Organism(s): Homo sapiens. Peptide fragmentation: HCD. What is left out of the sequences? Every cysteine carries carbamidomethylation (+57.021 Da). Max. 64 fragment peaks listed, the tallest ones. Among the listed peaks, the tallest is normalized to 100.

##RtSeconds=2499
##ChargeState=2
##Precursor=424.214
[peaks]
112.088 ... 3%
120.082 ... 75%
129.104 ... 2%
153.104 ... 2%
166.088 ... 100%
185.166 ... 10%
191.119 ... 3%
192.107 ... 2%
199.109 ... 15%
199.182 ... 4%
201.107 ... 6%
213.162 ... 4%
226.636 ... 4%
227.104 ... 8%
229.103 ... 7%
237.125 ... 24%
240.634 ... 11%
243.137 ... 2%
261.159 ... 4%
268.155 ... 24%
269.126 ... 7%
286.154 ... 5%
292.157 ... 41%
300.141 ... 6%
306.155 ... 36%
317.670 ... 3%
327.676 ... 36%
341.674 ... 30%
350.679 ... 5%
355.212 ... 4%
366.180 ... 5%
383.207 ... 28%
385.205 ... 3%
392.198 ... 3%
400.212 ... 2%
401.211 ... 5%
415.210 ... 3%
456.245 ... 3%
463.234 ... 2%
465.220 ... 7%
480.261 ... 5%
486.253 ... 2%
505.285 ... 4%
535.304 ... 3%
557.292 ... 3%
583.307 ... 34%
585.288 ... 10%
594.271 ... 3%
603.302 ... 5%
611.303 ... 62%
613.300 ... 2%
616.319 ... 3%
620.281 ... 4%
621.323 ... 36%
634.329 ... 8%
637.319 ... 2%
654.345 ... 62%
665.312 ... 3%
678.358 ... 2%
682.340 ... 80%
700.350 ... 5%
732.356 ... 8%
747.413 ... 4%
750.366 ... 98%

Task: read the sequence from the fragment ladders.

Neutral mass 846.413 Da (precursor m/z 424.214, 2+).

y series read C-terminus first; origin at water plus a proton (19.018):
y1 166.088: +147.070 = F
y2 237.125: +71.037 = A
y4 465.220: +228.095 = a gap that could be D + L/I, or E + V, or M + P, or N + N
y5 621.323: +156.103 = R
y6 750.366: +129.043 = E
The last y ion falls 97.05 short of MH+, which corresponds to P

The b ladder begins at 1.007 (a proton) and is read from the N-terminus:
b2 227.104: +226.097 = a gap that could be E + P
b3 383.207: +156.103 = R
b4 480.261: +97.054 = P
b5 611.303: +131.042 = M
b6 682.340: +71.037 = A
From the final b ion to the whole peptide (MH+ minus water): 147.07 = F

The matched peptide reads PERPMAF and has a calculated mass of 846.406 Da.

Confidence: confident, 99%
Peak labels: 112.088 is immonium R-NH3, 120.082 is immonium F, 166.088 is y1, 199.109 is a2, 201.107 is int PM-CO, 227.104 is b2, 229.103 is int PM, 237.125 is y2, 240.634 is b4++, 286.154 is int ER, 300.141 is int PMA, 306.155 is b5++, 341.674 is b6++, 355.212 is a3, 366.180 is b3-NH3, 383.207 is b3, 385.205 is int RPM, 415.210 is p-H2O++, 456.245 is int RPMA, 463.234 is b4-NH3, 465.220 is y4, 480.261 is b4, 583.307 is a5, 594.271 is b5-NH3, 611.303 is b5, 621.323 is y5, 654.345 is a6, 665.312 is b6-NH3, 682.340 is b6, 732.356 is y6-H2O, 750.366 is y6